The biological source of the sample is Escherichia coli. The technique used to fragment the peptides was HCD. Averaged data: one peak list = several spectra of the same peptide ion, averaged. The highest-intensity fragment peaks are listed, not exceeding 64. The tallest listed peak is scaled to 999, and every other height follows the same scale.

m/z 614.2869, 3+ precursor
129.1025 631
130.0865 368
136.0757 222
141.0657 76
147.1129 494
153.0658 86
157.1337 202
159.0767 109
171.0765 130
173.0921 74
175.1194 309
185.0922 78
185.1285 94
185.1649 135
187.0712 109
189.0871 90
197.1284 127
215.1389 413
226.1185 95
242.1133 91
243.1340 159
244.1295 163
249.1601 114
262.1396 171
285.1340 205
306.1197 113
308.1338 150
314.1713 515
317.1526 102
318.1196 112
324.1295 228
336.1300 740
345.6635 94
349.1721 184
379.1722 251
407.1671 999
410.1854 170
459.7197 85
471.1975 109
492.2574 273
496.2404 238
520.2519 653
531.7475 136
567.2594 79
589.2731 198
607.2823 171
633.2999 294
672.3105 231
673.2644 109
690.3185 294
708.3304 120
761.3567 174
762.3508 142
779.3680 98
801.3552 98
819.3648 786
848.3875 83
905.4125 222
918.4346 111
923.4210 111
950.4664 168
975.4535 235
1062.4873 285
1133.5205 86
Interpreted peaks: 147.1129 y(1) +K | 262.1396 y(2) +D | 349.1721 y(3) +S | 496.2404 y(4) +F | 633.2999 y(5) +H | 317.1526 y(5) 2+ | 819.3648 y(7) +GE | 410.1854 y(7) 2+ | 918.4346 y(8) +V | 459.7197 y(8) 2+ | 975.4535 y(9) +G | 1062.4873 y(10) +S | 531.7475 y(10) 2+ | 1133.5205 y(11) +A | 567.2594 y(11) 2+ | 336.1300 b(3) +Q[Gln->pyro-Glu]SH | 407.1671 b(4) +A | 520.2519 b(5) +I | 607.2823 b(6) +S | 708.3304 b(7) +T | 779.3680 b(8) +A | 923.4210 b(10) +SG | 129.1025 y(1)-H2O | 130.0865 y(1)-NH3 | 244.1295 y(2)-H2O | 801.3552 y(7)-H2O | 318.1196 b(3)-H2O | 589.2731 b(6)-H2O | 690.3185 b(7)-H2O | 345.6635 b(7)-H2O 2+ | 761.3567 b(8)-H2O | 848.3875 b(9)-H2O | 905.4125 b(10)-H2O | 171.0765 a(2) | 308.1338 a(3) | 379.1722 a(4) | 492.2574 a(5) | 141.0657 int AS-H2O | 157.1337 int AI-CO | 159.0767 int AS | 173.0921 int TA | 185.1285 int AI | 187.0712 int GE | 189.0871 int ST | 285.1340 int HF | 306.1197 int GEH-H2O | 324.1295 int GEH | 471.1975 int GEHF | 762.3508 b(8)-H2O isotope
Peptide call: Q[Gln->pyro-Glu]SHAISTASGVGEHFSDK (99%)
PTMs: cyclisation to pyroglutamate on Q1
Molecular formula: C78H117N23O29
Calculated monoisotopic mass: 1839.8388 Da
Bonds covered: 14 of 17
Order not shown by the fragments: Q1-H3, G12-E13